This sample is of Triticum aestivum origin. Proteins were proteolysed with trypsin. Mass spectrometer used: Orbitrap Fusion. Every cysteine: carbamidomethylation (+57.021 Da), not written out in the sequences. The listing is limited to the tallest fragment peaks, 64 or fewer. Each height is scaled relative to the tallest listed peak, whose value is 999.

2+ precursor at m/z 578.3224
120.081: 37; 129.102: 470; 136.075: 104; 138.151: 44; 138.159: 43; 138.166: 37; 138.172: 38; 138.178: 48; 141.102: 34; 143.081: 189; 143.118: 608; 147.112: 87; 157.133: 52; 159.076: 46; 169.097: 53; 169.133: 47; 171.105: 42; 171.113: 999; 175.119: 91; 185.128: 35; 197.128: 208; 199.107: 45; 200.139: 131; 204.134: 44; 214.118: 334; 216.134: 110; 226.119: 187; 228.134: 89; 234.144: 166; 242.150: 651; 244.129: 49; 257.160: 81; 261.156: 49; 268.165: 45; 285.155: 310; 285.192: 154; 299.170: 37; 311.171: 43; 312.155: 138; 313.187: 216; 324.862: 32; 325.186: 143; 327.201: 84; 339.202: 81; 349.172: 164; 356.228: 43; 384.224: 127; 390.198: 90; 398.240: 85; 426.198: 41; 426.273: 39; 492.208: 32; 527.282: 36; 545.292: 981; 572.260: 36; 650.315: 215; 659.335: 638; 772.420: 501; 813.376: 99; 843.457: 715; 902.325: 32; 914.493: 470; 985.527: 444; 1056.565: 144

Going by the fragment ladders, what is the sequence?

In neutral form, the 2+ precursor at m/z 578.3224 has a mass of 1154.630 Da.

The y series goes from the C-terminus, and its starting value is water plus a proton (19.018):
y1 147.112: +128.094 = K
y2 234.144: +87.032 = S
y3 349.172: +115.028 = D
y5 545.292: +196.120 = a gap, perhaps P + V
y6 659.335: +114.043 = N
y7 772.420: +113.085 = L/I
y8 843.457: +71.037 = A
y9 914.493: +71.036 = A
y10 985.527: +71.034 = A
y11 1056.565: +71.038 = A
The last y ion falls 99.07 short of MH+, which corresponds to V

In the b series, reading runs from the N-terminus and begins at a proton (1.007):
b2 171.113: +170.106 = a gap, perhaps A + V, or G + L/I
b3 242.150: +71.037 = A
b4 313.187: +71.037 = A
b5 384.224: +71.037 = A

Together the steps give VAAAALN<gap 196.120>DSK, with each open stretch written as its mass. L stands for leucine or isoleucine, which have the same mass.

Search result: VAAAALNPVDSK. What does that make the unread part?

196.120: PV, 196.121 by calculation
The peptide's calculated mass is 1154.630 Da.

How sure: 99%
Annotation: y1-H2O (129.102) | int. AA (143.081) | a2 (143.118) | y1 (147.112) | int. AL-CO (157.133) | int. PV-CO (169.133) | b2 (171.113) | int. AL (185.128) | int. PV (197.128) | int. LN-CO (200.139) | int. AAA (214.118) | y2-H2O (216.134) | int. LN (228.134) | y2 (234.144) | b3 (242.150) | int. AAAA (285.155) | a4 (285.192) | int. ALN (299.170) | int. NPV (311.171) | int. PVD (312.155) | b4 (313.187) | int. LNP (325.186) | int. AAAL (327.201) | y3 (349.172) | a5 (356.228) | b5 (384.224) | int. NPVD (426.198) | y5-H2O (527.282) | y5 (545.292) | y6 (659.335) | y7 (772.420) | y8 (843.457) | y9 (914.493) | y10 (985.527) | y11 (1056.565)